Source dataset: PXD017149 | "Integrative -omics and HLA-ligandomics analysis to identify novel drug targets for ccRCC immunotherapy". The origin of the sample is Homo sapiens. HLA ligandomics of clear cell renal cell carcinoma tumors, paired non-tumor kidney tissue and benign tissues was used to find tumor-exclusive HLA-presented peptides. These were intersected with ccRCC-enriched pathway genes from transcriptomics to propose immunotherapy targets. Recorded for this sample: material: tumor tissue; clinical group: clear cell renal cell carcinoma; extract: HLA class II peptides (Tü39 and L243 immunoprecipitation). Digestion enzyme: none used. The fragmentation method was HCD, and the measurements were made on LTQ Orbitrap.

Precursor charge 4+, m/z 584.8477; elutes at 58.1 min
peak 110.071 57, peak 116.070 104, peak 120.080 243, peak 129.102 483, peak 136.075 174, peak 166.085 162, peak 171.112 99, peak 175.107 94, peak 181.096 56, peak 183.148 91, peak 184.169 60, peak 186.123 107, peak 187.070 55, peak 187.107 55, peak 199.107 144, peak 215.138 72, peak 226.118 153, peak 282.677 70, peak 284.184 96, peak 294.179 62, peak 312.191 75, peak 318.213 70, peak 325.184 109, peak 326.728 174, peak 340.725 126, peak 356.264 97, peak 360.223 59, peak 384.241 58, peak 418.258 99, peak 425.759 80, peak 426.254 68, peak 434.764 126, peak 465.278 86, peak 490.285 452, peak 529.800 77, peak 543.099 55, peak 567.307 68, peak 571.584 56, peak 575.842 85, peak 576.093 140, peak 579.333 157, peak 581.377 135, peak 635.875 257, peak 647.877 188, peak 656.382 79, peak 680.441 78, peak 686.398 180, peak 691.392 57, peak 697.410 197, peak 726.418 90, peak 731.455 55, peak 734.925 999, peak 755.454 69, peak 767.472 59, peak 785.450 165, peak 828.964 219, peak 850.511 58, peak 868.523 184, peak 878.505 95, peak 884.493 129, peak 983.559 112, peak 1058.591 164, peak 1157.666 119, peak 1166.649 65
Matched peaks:
b2^2 129.102
int. LG 171.112
y2 175.107
int. TP-18 181.096
int. GK 186.123
int. VS 187.107
int. TP 199.107
int. TL 215.138
int. PQ 226.118
b5-17^2 282.677
y6^2 294.179
int. PTL 312.191
int. VPQ 325.184
b6^2 340.725
b3 356.264
y4 360.223
b7^2 384.241
b8-18^2 425.759
b8-17^2 426.254
b8^2 434.764
y9^2 465.278
y14^3 490.285
y10^2 529.800
y11^2 579.333
b5 581.377
y12^2 635.875
b6 680.441
y13^2 686.398
y7-17 726.418
y14^2 734.925
b7 767.472
y15^2 785.450
y16^2 828.964
b8-18 850.511
b8 868.523
y17^2 878.505
y10 1058.591
y11 1157.666
Assignment: KKVPQVSTPTLVEVSRNLGKVG
Estimated confidence: very high, 99%
Modifications: none | Calculated monoisotopic mass: 2335.3587 Da | Precursor error: +1.3 ppm | Share of listed intensity explained: 68% | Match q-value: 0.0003 | Taxon: Homo sapiens